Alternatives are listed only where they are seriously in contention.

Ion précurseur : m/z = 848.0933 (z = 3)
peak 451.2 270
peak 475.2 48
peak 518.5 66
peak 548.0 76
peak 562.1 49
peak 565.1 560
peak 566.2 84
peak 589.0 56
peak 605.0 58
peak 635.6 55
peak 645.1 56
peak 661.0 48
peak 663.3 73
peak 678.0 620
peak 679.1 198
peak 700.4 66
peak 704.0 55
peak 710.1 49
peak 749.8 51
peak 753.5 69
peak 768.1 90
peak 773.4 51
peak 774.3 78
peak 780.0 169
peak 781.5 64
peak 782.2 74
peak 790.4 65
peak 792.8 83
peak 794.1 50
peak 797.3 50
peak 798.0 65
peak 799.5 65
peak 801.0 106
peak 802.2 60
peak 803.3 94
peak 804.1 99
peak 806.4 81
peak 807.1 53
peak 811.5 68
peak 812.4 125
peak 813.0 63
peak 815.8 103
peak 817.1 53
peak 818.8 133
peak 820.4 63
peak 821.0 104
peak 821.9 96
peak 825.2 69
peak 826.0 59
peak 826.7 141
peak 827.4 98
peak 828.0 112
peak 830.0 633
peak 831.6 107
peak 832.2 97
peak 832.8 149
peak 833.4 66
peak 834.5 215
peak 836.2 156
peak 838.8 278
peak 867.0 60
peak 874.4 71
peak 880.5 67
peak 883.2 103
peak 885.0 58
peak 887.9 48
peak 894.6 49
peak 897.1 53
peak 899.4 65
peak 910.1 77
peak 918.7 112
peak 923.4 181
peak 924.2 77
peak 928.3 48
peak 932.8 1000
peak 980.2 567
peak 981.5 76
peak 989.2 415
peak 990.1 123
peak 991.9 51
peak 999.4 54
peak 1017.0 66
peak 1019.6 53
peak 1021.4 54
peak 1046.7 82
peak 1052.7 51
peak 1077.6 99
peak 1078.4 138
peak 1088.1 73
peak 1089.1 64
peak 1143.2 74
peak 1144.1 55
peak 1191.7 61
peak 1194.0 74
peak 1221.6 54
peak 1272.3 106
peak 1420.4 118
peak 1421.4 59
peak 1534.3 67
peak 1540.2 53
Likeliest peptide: [TMTpro]-EGNDLFYEM[Oxidation]SDSGVINK[TMTpro]
Reliability: 0.99
Molecular formula: C98[13C]14H174N22[15N]4O38S; Precursor error: +1.0 ppm; Explained intensity: 37%; Backbone bonds with an ion: 9 of 16; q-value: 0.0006
Peak identities:
451.2 y1
562.1 y8++
565.1 y2
566.2 y2 M+1
605.0 b3
635.6 y9++
678.0 y3
679.1 y3 M+1
834.5 y5
883.2 b13++
932.8 b14++
980.2 b6
989.2 b15++
1272.3 b8

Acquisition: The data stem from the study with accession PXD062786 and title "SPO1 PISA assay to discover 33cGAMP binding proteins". Taxon: Bacillus phage SPO1. Sample details: material: phage-infected cell lysate; extract: soluble protein after heat treatment (PISA); multiplexed conditions: buffer control, 3′3′-cGAMP 200 µM, 3′3′-cGG 200 µM; heat gradient 48–58 °C. The peptides result from digestion with trypsin. MS/MS on Orbitrap Eclipse, fragmentation by CID. The fragment scans are low resolution (about ±0.5 m/z).